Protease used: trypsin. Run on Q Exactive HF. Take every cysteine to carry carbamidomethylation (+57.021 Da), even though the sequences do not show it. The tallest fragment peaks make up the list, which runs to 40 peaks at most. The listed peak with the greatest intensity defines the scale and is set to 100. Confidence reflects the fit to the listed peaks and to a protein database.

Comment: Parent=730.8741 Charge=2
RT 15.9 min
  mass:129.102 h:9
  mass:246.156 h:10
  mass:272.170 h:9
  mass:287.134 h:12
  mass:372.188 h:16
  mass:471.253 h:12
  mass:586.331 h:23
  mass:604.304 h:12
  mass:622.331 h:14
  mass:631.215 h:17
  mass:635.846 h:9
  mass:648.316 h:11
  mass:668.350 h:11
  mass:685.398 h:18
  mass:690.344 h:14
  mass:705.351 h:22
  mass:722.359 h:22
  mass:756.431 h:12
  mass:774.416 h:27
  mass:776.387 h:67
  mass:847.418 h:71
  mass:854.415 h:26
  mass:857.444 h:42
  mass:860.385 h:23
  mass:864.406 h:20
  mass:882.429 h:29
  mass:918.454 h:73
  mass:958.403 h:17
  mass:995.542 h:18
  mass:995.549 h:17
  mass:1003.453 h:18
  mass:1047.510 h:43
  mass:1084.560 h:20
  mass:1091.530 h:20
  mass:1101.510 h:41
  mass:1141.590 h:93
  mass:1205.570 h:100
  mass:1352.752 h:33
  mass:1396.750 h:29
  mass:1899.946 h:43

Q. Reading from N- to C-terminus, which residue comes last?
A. Arginine (R).

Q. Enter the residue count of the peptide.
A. 16 residues in total.

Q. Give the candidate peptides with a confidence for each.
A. AALGTEAAATATADAR (0.99)

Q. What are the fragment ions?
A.
| m/z | ion |
|---|---|
| 246.156 | y2 |
| 604.304 | y6 |
| 705.351 | y7 |
| 776.387 | y8 |
| 847.418 | y9 |
| 918.454 | y10 |
| 1047.510 | y11 |
| 1205.570 | y13 |
| 857.444 | b10 |
| 722.359 | precursor-NH3^2 |